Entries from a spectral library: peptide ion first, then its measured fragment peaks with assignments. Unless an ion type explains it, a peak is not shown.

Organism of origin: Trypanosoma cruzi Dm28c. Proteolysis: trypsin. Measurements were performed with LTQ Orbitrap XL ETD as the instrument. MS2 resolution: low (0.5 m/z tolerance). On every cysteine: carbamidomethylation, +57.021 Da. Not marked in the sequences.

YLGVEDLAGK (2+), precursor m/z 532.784
[204.1, 3] = y2
[249.1, 38] = a2
[277.1, 18] = b2
[334.2, 7] = b3
[370.2, 3] = y4-H2O
[388.2, 4] = y4
[405.2, 8] = a4
[433.3, 7] = b4
[503.3, 8] = y5
[632.4, 24] = y6
[633.4, 8] = y6 isotope
[731.4, 3] = y7
[788.4, 100] = y8
[789.4, 34] = y8 isotope
ID confidence: near certain

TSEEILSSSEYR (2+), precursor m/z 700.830
[338.2, 18] = y2
[554.4, 49] = y4
[560.3, 24] = b5
[641.3, 54] = y5
[642.5, 27] = y5 isotope
[728.4, 100] = y6
[729.4, 22] = y6 isotope
[841.5, 70] = y7
[842.5, 17] = y7 isotope
[954.5, 31] = y8
[955.5, 13] = y8 isotope
ID confidence: near certain